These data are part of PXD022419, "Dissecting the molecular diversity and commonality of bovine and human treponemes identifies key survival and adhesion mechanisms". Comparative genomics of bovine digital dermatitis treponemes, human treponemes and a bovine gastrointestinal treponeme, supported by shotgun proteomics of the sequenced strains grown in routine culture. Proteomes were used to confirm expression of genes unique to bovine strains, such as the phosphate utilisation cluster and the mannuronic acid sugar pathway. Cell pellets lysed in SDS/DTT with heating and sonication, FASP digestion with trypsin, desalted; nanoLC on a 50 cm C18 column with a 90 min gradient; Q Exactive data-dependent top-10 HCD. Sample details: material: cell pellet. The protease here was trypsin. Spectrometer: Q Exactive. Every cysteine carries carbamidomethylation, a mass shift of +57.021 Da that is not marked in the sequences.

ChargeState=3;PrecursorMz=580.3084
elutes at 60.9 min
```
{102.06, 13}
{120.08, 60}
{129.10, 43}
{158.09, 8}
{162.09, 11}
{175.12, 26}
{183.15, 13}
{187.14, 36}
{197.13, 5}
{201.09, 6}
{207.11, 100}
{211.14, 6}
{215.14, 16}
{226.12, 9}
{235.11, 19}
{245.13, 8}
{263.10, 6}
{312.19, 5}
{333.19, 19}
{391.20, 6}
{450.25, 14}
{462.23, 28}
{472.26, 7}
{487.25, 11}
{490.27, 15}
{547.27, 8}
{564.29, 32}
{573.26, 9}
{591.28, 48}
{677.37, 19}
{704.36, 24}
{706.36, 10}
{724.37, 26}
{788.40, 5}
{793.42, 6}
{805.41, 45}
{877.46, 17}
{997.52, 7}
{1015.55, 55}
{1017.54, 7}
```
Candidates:
* SFFDKVPITLEEASR (99%)
Elemental formula: C79H123N19O25 | Monoisotopic mass: 1737.8938 Da | Bonds covered: 8 of 14 | Source protein: Maltose/maltodextrin transport system permease protein MalG (FUT82_05770, A0AAE6M6I2) | Neutral mass: 1737.903 Da
Peak identities: a2 (207.11) | immonium F (120.08) | y9 (1015.55) | y5 (591.28) | y7 (805.41) | int IT-28 (187.14) | y4 (462.23) | y1 (175.12) | b6 (724.37) | y6 (704.36) | b2 (235.11) | y3 (333.19) | int IT (215.14) | int FDKV (490.27) | immonium E (102.06) | int PI-28 (183.15) | b6-18 (706.36) | y5-18 (573.26) | y2-17 (245.13) | y1-17 (158.09) | b9-18 (1017.54) | int FDK (391.20) | int EA (201.09) | int PI (211.14) | int FD (263.10) | int PIT (312.19) | int VP (197.13)